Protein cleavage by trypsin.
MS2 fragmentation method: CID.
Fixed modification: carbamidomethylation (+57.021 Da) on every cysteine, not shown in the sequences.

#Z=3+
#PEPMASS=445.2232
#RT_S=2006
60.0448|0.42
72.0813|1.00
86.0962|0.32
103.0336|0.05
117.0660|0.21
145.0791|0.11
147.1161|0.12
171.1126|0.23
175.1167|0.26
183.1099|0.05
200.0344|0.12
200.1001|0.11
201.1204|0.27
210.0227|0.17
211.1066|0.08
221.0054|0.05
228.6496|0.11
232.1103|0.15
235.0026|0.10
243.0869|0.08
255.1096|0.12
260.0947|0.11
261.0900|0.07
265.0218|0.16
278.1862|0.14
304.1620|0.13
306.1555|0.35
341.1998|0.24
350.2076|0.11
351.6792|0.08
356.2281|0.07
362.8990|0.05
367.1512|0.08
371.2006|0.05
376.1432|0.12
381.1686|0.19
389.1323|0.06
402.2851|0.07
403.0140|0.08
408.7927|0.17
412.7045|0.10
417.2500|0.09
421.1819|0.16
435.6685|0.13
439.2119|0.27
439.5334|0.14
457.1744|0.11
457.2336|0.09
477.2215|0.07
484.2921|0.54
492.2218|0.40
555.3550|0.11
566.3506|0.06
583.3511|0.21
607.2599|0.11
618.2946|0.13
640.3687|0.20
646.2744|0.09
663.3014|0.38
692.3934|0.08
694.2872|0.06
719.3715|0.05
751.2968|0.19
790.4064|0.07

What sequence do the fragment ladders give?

A precursor at m/z 445.2232 with charge 3+ means a neutral mass of 1332.648 Da.

In the y series, reading runs from the C-terminus and begins at water plus a proton (19.018):
y1 175.1167: +156.0989 = R
y2 306.1555: +131.0388 = M
y3 421.1819: +115.0264 = D
y4 492.2218: +71.0399 = A
y5 607.2599: +115.0381 = D
y6 694.2872: +87.0273 = S
y7 751.2968: +57.0096 = G
Intact peptide (MH+) less the final y ion: 582.36 = a gap, not read here

b series | from N-terminus | start H+ (1.007):
b? 371.2006: +370.1933 = a gap, not read here
b? 484.2921: +113.0915 = L/I
b? 583.3511: +99.0590 = V
b? 640.3687: +57.0176 = G

Putting the steps together: {370.1933}LVGSDADMR. This is not a full sequence. L is written for L/I.

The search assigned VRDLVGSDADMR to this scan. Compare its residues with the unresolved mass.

The gap of 370.1933 is VRD, calculated 370.196.
Calculated mass 1332.646 Da; observed 1332.648 Da.

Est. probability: 0.99
Labelled peaks:
imm. V	72.0813
b4	484.2921
imm. S	60.0448
y4	492.2218
y2	306.1555
imm. L/I	86.0962
prec-H2O+++	439.2119
y1	175.1167
b5	583.3511
b6	640.3687
y7	751.2968
y3	421.1819
y5	607.2599
a5	555.3550
b9++	457.2336
y7-H2O++	367.1512
y6	694.2872
b3	371.2006